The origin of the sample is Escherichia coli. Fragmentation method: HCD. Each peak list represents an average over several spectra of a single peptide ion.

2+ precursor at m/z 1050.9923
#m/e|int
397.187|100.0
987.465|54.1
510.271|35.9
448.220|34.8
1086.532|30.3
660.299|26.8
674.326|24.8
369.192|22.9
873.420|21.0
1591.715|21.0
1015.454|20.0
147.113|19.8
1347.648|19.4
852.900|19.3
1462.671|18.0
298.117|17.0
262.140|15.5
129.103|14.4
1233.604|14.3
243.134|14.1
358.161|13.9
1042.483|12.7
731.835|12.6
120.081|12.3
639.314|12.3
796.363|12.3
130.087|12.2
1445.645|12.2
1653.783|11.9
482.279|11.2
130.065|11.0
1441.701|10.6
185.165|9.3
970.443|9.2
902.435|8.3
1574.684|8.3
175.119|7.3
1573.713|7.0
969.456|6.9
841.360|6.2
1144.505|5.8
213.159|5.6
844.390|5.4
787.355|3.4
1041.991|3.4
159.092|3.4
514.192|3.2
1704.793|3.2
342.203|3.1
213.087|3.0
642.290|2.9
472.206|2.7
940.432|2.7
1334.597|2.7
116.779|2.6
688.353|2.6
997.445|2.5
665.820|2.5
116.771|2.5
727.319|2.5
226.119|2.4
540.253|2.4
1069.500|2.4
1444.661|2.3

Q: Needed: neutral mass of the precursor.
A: 2099.970 Da, which is the difference m/z − 1.00728 multiplied by 2.

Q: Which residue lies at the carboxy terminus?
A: K (lysine).

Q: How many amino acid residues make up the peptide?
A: The peptide has 17 residues.

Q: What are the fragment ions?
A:
y1	147.113
y2	262.140
y3	448.220
y5	660.299
y7	873.420
y8	987.465
y9	1086.532
y10	1233.604
y11	1347.648
y11²⁺	674.326
y12	1462.671
y12²⁺	731.835
y13	1591.715
y13²⁺	796.363
y14	1704.793
y14²⁺	852.900
y15²⁺	902.435
b2	298.117
b3	397.187
b4	510.271
b5	639.314
b8	1015.454
b12	1441.701
y1-H2O	129.103
y1-NH3	130.087
y5-H2O	642.290
y8-H2O	969.456
y8-NH3	970.443
y9-NH3	1069.500
y11-NH3²⁺	665.820
y12-H2O	1444.661
y12-NH3	1445.645
y13-H2O	1573.713
y13-NH3	1574.684
y13-H2O²⁺	787.355
y14-NH3²⁺	844.390
b8-H2O	997.445
a3	369.192
a4	482.279
prec-H2O²⁺	1041.991
prec-NH3²⁺	1042.483
int(VI-CO)	185.165
int(PD)	213.087
int(VI)	213.159
int(IE)	243.134
int(VIE)	342.203
int(IED)	358.161
int(IEDN)	472.206
int(PDWD)	514.192
F immonium	120.081
W immonium	159.092

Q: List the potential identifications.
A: {"Q(pyro)WVIEDNFVNGRPDWDK": "near certain"}